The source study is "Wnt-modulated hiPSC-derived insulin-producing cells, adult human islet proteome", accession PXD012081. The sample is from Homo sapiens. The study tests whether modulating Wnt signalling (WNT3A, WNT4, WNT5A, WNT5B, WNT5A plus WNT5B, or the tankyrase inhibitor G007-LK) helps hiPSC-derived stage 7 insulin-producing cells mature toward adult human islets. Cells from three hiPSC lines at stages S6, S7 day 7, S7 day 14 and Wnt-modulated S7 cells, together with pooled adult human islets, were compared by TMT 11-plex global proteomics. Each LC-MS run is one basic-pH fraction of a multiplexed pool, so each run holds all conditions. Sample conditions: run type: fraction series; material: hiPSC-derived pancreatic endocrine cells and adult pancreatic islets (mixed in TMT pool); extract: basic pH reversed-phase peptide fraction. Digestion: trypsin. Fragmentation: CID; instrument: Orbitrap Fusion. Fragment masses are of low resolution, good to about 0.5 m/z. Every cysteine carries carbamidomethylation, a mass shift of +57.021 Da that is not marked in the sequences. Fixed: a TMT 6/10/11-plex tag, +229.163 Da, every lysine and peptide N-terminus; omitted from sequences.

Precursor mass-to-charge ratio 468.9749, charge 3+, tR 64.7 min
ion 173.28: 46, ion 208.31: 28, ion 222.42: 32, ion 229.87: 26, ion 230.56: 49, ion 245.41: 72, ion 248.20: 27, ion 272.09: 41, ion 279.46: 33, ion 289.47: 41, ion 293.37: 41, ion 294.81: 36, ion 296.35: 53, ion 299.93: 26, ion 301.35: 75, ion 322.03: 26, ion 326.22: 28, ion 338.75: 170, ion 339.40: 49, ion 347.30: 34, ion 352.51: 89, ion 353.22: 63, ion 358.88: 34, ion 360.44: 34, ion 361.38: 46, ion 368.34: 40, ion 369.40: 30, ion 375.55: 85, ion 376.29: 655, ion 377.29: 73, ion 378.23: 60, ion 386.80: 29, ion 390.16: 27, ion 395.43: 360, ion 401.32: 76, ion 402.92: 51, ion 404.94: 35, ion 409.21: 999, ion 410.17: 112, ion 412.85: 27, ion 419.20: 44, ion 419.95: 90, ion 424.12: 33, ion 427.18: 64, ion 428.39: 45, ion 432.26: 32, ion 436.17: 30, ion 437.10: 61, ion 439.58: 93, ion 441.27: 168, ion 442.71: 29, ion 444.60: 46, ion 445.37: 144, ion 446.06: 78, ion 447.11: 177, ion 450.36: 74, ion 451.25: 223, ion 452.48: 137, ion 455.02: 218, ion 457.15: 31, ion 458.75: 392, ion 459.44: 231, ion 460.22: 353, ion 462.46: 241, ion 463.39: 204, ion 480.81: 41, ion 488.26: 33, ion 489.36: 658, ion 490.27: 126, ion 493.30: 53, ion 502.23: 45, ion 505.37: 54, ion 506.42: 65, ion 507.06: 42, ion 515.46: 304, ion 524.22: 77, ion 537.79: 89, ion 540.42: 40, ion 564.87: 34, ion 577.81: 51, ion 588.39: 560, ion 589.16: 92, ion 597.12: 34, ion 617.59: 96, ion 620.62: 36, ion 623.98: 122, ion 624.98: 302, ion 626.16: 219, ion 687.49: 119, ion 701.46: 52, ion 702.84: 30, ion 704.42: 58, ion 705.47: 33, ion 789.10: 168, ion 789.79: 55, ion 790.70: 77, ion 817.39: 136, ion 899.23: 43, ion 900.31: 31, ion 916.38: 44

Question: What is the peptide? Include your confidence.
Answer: RGNFLVLK, 0.99

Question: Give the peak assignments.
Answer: 352.51 is b(4)++ | 376.29 is y(1)+ | 377.29 is y(1)+ 13C | 409.21 is b(5)++ | 458.75 is b(6)++ | 489.36 is y(2)+ | 490.27 is y(2)+ 13C | 515.46 is b(7)++ | 588.39 is y(3)+ | 701.46 is y(4)+ | 704.42 is b(4)+ | 705.47 is b(4)+ 13C | 817.39 is b(5)+

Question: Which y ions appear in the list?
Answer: y1, y2, y3 and y4.